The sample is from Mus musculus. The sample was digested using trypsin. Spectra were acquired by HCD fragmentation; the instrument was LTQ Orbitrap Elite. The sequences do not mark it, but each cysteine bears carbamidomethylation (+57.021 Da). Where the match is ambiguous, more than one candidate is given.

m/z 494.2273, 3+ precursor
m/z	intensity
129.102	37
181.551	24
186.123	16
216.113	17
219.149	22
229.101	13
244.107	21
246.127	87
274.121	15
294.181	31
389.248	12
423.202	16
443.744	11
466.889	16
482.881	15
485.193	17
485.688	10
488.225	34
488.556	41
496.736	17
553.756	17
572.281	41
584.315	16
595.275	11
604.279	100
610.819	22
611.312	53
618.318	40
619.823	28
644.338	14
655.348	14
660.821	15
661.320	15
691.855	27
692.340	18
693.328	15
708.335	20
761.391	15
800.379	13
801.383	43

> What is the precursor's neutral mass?
1479.660 Da, calculated as (m/z − 1.00728) × 3.

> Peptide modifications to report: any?
Yes, as follows: oxidation on M8.

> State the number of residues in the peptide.
Residue count: 12.

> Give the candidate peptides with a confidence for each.
CLTNFHGM[Oxidation]DLTR (confidence 95%)

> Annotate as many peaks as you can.
186.123 (y3-H2O^2) | 246.127 (a2) | 274.121 (b2) | 389.248 (y3) | 423.202 (y7^2) | 488.225 (parent-H2O^3) | 488.556 (parent-NH3^3) | 496.736 (y8^2) | 553.756 (y9^2) | 572.281 (y10-CH4SO^2) | 595.275 (y10-H2O^2) | 604.279 (y10^2) | 644.338 (y6-CH4SO) | 660.821 (y11^2) | 661.320 (y11^2 iso1) | 708.335 (y6)

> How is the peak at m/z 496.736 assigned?
The peak at m/z 496.736 comes from y8^2, that is, the last 8 residues (FHGMDLTR), charge 2+.

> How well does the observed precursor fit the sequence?
From the calculated m/z, 494.2272, an error of +0.1 ppm follows.

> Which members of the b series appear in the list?
b2.